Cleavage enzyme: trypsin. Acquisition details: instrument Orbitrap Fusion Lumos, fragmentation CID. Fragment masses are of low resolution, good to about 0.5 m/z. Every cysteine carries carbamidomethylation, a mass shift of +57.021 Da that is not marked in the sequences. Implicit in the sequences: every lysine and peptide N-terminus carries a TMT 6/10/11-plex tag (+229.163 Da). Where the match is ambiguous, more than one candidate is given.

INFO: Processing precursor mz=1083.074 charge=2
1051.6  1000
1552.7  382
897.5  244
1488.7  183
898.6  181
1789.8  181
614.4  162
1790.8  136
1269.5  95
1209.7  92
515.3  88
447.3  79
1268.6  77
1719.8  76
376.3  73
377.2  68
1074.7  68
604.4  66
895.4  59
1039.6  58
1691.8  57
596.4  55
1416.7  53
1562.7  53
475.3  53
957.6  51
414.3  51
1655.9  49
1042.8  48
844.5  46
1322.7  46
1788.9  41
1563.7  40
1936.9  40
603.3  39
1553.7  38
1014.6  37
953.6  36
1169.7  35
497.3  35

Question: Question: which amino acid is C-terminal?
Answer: The residue is lysine (K).

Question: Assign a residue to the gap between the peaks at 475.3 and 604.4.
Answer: Between the peaks lies a gap of 129.1, matching glutamate (E), for which the residue mass is 129.0.

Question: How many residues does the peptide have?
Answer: Residue count: 15.

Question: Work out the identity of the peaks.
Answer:
m/z 376.3: y1
m/z 377.2: b1
m/z 475.3: y2
m/z 603.3: b3
m/z 604.4: y3
m/z 897.5: y6
m/z 1268.6: b9
m/z 1562.7: y12
m/z 1563.7: y12+i
m/z 1691.8: y13
m/z 1788.9: y14
m/z 1789.8: b14
m/z 1790.8: b14+i

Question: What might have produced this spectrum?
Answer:
1. FPEFCSSPSPPVEVK (confident, 99%)

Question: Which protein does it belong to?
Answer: Integrator complex subunit 3 (INTS3, Q68E01), residues 494 to 508.

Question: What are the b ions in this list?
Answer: b1, b3, b9 and b14.

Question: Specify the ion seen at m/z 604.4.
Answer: m/z 604.4 is identified as y3, representing the last 3 residues (EVK), charge 1+.

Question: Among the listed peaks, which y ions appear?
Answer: y1, y2, y3, y6, y12, y13 and y14.